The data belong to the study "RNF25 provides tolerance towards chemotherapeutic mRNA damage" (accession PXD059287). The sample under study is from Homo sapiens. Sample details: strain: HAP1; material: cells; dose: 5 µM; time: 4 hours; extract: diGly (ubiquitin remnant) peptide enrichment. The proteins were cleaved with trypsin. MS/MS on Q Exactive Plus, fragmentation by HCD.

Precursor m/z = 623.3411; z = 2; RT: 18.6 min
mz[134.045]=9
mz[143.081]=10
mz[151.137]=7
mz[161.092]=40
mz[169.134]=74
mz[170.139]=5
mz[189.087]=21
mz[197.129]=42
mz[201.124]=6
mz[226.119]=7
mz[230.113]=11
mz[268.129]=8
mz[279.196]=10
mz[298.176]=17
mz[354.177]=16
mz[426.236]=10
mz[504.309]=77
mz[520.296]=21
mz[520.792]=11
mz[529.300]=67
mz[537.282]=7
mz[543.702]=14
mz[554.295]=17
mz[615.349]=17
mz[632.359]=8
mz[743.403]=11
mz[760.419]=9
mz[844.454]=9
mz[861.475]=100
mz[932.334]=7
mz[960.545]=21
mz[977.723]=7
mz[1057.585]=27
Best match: TSPVTQQPQQK[Label:2H(4)]
Probability correct: 0.99
Other possibilities: none
Modifications: a SILAC label on K11
Molecular formula: C52H84[2H]4N16O19
Calculated mass: 1244.6663 Da
Share of listed intensity explained: 93%
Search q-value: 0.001
From protein: Exonuclease 3'-5' domain-containing protein 2 (EXD2, Q9NVH0)
Position in protein: 36-46
Protein's organism: Homo sapiens
Precursor neutral mass: 1244.668 Da
Residues the ladder does not order: T1-S2, P8-Q9
Peak assignments:
y1	151.137
a2	161.092
internal-PV-CO	169.134
internal-PV-CO M+1	170.139
b2	189.087
internal-PV	197.129
internal-VT	201.124
internal-QP	226.119
internal-TQ	230.113
b3-H2O	268.129
y2	279.196
internal-PVT	298.176
internal-QQP	354.177
internal-PVTQ	426.236
y4	504.309
y9-H2O++	520.296
y9-NH3++	520.792
y9++	529.300
internal-PVTQQ	554.295
y5-NH3	615.349
y5	632.359
y6-NH3	743.403
y6	760.419
y7-NH3	844.454
y7	861.475
y8	960.545
y9	1057.585